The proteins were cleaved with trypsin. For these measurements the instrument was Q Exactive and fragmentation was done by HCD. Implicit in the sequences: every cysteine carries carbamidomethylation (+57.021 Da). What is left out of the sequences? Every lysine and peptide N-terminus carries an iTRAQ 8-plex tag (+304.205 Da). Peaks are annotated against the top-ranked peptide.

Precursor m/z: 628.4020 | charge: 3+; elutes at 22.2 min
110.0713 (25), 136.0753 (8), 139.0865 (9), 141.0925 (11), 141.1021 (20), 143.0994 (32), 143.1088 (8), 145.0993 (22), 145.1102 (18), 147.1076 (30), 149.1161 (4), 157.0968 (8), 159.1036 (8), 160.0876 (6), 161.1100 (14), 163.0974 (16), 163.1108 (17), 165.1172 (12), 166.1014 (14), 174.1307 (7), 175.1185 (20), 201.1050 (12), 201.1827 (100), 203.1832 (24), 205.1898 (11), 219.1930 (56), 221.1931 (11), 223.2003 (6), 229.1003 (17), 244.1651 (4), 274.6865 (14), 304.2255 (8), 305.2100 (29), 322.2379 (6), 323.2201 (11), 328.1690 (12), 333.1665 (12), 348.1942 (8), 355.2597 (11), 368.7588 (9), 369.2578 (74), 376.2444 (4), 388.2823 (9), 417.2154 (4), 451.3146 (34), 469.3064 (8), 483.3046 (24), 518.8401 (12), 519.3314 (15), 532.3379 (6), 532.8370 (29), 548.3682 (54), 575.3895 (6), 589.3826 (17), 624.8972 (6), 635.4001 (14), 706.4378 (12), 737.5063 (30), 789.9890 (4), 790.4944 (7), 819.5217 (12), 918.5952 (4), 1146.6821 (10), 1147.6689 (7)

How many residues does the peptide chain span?
Residue count: 9.

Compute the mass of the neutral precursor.
1882.184 Da, calculated as (m/z − 1.00728) × 3.

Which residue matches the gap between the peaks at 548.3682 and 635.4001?
With a residue mass of 87.0320, serine (S) matches the gap of 87.0319.

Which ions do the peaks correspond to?
451.3146 [y1 +K], 548.3682 [y2 +P], 274.6865 [y2++], 635.4001 [y3 +S], 706.4378 [y4 +A], 819.5217 [y5 +L], 918.5952 [y6 +V], 1146.6821 [y8 +PM], 737.5063 [b1 +K], 369.2578 [b1++], 483.3046 [b3++ +PM], 532.8370 [b4++ +V], 589.3826 [b5++ +L], 624.8972 [b6++ +A], 328.1690 [int PMV], 305.2100 [cleaved tag]

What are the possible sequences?
KPMVLASPK (0.99)

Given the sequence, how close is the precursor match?
The theoretical value, m/z 628.4020, yields a relative error of 0.0 ppm.

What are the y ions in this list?
y1, y2, y3, y4, y5, y6 and y8.

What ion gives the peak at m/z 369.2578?
m/z 369.2578, ion b1++, the first residue (K), charge 2+.

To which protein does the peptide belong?
Tubulin alpha chain (PCOR1329_LOCUS59089, A0ABN9VP90, Prorocentrum cordatum), residues 620 to 628.